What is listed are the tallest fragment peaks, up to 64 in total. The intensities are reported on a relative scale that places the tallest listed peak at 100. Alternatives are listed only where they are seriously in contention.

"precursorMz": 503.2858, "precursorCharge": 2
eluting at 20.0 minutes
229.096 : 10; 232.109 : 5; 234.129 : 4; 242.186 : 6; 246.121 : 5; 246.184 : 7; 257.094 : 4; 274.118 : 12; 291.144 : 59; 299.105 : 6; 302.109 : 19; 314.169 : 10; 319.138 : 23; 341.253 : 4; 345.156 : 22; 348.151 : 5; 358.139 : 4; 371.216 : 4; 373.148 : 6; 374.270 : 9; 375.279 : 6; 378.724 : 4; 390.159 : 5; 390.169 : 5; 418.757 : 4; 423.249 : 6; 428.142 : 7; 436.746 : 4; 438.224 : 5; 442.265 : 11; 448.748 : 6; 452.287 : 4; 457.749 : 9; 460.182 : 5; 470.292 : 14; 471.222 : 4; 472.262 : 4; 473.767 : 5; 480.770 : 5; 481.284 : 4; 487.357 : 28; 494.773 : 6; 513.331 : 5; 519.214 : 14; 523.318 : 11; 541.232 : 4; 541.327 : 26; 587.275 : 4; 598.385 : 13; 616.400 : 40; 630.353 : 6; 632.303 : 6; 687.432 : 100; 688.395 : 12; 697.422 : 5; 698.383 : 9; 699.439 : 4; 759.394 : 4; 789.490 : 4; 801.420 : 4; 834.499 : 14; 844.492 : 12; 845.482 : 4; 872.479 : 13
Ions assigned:
242.186 → int(LK)
246.184 → y2+
291.144 → a2+
302.109 → b2-NH3+
314.169 → int(AEL)
319.138 → b2+
341.253 → int(LKV)
348.151 → int(FAE)
373.148 → b3-NH3+
374.270 → y3+
390.169 → b3+
442.265 → int(AELK)
470.292 → int(ELKV)
487.357 → y4+
494.773 → p-NH3++
519.214 → b4+
598.385 → y5-H2O+
616.400 → y5+
632.303 → b5+
687.432 → y6+
834.499 → y7+
Leading candidate: (+57.02)-NFAELKVK
Confidence: 80%

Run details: Species: Rattus norvegicus. Protease: trypsin. Instrument used: timsTOF Pro.